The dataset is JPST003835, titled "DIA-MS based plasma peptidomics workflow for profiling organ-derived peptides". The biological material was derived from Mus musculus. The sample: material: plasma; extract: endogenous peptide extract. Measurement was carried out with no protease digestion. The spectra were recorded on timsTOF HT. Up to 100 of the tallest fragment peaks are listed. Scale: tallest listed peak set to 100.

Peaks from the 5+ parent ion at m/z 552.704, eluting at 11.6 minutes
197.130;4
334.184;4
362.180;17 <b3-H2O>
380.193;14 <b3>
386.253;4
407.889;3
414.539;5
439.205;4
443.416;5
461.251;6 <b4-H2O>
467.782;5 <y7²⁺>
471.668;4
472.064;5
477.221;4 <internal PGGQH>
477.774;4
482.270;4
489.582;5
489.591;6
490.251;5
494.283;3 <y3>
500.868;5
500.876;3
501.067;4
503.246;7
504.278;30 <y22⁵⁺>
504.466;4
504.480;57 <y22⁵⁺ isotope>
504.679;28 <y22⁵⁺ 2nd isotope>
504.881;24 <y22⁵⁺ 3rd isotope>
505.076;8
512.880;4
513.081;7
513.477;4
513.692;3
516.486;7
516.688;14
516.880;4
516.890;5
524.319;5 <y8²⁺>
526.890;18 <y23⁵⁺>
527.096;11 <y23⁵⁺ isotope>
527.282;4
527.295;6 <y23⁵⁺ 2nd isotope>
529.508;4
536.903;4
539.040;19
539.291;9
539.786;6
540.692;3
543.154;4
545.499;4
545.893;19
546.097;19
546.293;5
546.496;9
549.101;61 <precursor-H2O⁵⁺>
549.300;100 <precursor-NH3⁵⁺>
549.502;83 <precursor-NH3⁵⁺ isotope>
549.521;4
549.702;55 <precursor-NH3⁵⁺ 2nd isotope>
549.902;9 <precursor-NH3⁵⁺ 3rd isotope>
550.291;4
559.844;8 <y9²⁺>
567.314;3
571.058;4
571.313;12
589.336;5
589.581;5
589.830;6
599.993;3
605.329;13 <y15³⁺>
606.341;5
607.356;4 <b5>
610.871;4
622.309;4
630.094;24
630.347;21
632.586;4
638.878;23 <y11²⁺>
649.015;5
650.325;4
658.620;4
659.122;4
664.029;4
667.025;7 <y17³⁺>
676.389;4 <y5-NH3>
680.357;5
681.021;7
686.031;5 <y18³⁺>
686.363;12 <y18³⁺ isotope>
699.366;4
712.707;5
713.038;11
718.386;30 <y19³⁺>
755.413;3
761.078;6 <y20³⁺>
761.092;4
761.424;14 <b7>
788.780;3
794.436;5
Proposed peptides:
1. ELHVKPGGQHREDGTALQLAKRRY (0.90)
Monoisotopic mass: 2758.4739 Da | Cleavages seen: 13 of 23 | Protein match: Desmoglein-3 (Dsg3, O35902) | Precursor neutral mass: 2758.484 Da | Residues the ladder does not order: G8-Q9, H10-D13, G14-T15, Q18-K21, R22-Y24